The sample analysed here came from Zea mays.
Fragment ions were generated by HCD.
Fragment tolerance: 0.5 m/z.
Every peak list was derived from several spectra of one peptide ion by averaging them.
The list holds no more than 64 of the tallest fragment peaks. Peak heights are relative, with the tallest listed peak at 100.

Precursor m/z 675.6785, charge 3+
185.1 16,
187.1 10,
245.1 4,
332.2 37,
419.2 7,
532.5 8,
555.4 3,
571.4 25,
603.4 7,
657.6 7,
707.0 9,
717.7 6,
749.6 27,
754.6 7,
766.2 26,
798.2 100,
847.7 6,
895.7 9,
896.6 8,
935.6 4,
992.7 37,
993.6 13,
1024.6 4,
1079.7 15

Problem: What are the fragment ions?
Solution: 187.1 y3(2+) +EPK, 571.4 y5 +PT, 895.7 y8 +PVK, 992.7 y9 +P, 1079.7 y10 +S, 657.6 y12(2+) +SM[+15.9949], 749.6 y14(2+) +SP, 798.2 y15(2+) +P, 532.5 y15(3+), 847.7 y16(2+) +V, 332.2 b3 +TET, 993.6 y9 M+1

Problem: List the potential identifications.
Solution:
* TETVPSPSM[+15.9949]SPPVKPTEPK (prob. 99%)